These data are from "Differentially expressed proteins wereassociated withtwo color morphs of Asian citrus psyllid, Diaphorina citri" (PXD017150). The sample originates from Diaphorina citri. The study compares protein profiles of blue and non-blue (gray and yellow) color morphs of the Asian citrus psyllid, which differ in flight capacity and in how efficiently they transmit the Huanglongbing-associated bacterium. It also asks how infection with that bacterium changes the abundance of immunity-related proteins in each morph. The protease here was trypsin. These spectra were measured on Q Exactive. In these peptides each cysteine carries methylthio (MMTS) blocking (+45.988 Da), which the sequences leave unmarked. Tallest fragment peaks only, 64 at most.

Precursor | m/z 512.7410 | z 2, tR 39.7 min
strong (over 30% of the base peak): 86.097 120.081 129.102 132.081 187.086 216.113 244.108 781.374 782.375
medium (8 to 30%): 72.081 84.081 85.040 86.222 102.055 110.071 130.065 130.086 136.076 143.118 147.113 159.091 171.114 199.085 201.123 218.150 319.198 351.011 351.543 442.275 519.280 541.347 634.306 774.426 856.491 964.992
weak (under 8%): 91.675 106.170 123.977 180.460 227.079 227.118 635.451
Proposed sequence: GWFDEATAK
Certainty: 99%
Mods: none | Calculated mass: 1023.4662 Da | Explained intensity: 48% | Source protein: Uncharacterized protein LOC103519237 (LOC103519237, A0A1S3DJX7)
Matched peaks: {"147.113": "y1 +K", "218.150": "y2 +A", "319.198": "y3 +T", "519.280": "y5 +EA", "634.306": "y6 +D", "781.374": "y7 +F", "244.108": "b2 +GW", "129.102": "y1-18", "130.086": "y1-17", "201.123": "y2-17", "216.113": "a2", "84.081": "imm(K-17)", "102.055": "imm(E)", "120.081": "imm(F)", "159.091": "imm(W)"}